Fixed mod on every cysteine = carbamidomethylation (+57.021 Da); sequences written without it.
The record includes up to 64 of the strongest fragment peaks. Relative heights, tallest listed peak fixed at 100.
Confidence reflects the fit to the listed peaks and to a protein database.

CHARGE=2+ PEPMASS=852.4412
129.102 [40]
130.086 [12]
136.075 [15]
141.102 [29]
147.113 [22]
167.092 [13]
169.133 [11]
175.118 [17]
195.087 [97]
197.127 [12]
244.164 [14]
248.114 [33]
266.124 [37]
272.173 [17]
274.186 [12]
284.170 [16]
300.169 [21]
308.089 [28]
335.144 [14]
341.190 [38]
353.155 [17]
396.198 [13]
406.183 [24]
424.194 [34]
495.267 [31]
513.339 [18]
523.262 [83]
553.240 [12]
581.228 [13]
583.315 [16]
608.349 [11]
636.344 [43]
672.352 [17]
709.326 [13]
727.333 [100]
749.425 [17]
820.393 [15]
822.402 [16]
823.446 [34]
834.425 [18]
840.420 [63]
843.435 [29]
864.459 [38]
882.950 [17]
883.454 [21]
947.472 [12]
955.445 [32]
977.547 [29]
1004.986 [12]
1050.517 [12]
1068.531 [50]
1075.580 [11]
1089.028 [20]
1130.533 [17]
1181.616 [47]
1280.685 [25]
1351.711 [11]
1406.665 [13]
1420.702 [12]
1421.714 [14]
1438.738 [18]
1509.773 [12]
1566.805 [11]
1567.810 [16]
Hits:
1. HGASAVILDLPSSDGHK (99%)
Mods: none; Chemical formula: C73H118N22O25; Theoretical neutral mass: 1702.8638 Da; Explained intensity: 73%; Cleavages seen: 13 of 16; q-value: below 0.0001; Protein: 3-hydroxyacyl-CoA dehydrogenase type-2 (hsd17b10, Q5XJS8); Organism: Danio rerio; Observed mass: 1702.868 Da
Assigned peaks: {"147.113": "y1", "284.170": "y2", "341.190": "y3", "727.333": "y7", "840.420": "y8", "955.445": "y9", "1068.531": "y10", "1181.616": "y11", "1280.685": "y12", "1351.711": "y13", "1438.738": "y14", "1509.773": "y15", "1566.805": "y16", "195.087": "b2", "266.124": "b3", "353.155": "b4", "424.194": "b5", "523.262": "b6", "636.344": "b7", "749.425": "b8", "864.459": "b9", "977.547": "b10", "1420.702": "b15", "129.102": "y1-H2O", "130.086": "y1-NH3", "709.326": "y7-H2O", "822.402": "y8-H2O", "1050.517": "y10-H2O", "1421.714": "y14-NH3", "248.114": "b3-H2O", "335.144": "b4-H2O", "406.183": "b5-H2O", "167.092": "a2", "396.198": "a5", "495.267": "a6", "608.349": "a7", "843.435": "p-H2O^2", "581.228": "internal PSSDGH", "1567.810": "y16 iso1"}

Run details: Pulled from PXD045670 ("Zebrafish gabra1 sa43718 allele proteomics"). Material from Danio rerio was analysed. Proteomics of whole brain homogenates from zebrafish larvae carrying the gabra1 sa43718 nonsense allele compared with wildtype siblings. Pools of nine brains per genotype with two biological replicates were analysed to find proteins with abnormal expression after loss of gabra1 function. The sample: material: whole brain homogenate. Peptides were generated by digestion with trypsin. Recorded on Q Exactive.